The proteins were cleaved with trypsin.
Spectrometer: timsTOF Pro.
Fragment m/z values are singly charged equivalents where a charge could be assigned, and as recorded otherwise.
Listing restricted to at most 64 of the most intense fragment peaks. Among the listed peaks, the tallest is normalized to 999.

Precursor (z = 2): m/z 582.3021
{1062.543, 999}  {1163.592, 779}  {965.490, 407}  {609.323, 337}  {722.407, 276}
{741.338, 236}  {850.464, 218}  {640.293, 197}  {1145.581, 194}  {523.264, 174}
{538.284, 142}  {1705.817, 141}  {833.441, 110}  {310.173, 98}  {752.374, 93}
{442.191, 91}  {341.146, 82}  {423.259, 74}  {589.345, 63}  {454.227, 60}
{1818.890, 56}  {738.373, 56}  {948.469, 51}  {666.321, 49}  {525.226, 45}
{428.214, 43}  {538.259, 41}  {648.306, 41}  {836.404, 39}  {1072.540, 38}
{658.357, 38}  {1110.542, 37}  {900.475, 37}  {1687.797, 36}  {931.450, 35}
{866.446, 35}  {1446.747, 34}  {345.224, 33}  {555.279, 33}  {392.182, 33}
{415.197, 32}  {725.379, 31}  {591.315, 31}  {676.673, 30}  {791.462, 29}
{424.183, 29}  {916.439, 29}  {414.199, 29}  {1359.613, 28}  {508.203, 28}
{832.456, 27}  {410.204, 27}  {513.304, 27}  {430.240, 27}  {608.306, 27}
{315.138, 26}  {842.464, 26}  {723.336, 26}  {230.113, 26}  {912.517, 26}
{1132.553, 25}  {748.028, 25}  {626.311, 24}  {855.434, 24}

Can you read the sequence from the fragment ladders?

At charge 2+, a precursor m/z of 582.3021 gives a neutral mass of 1162.590 Da.

y series, C-terminal residue first, counted from water plus a proton (19.018):
y2 310.173: +291.155 = maybe K + Y; order not shown
y3 423.259: +113.086 = L/I
y4 538.284: +115.025 = D
y5 609.323: +71.039 = A
y6 722.407: +113.084 = L/I
y7 850.464: +128.057 = Q
y8 965.490: +115.026 = D
y9 1062.543: +97.053 = P
Between the last y ion and the whole peptide (MH+): 101.05 = T

b fragments, read from the N-terminus, starting with one proton (1.007):
b 442.191: +441.184 = residues not identified by this step
b 555.279: +113.088 = L/I
b 626.311: +71.032 = A
b 741.338: +115.027 = D
Step from the last b ion to MH+ less water: 404.25 = residues not identified by this step

Putting the steps together: TPDQLADL(291.155 Da). This is not a full sequence. Each L may be isoleucine.

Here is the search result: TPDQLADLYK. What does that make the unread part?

291.155: YK, 291.158 by calculation
The peptide's calculated mass is 1162.587 Da.

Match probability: 99%
Fragment annotation: 310.17 = y2, 423.26 = y3, 538.28 = y4, 609.32 = y5, 722.41 = y6, 850.46 = y7, 965.49 = y8, 1062.54 = y9, 442.19 = b4, 555.28 = b5, 626.31 = b6, 741.34 = b7, 591.32 = y5-H2O, 832.46 = y7-H2O, 833.44 = y7-NH3, 948.47 = y8-NH3, 523.26 = y9-NH3 2+, 424.18 = b4-H2O, 608.31 = b6-H2O, 836.40 = b8-H2O, 414.20 = a4, 1163.59 = p, 341.15 = PDQ internal, 392.18 = DLY internal, 428.21 = DQLA internal, 454.23 = PDQL internal, 640.29 = PDQLAD internal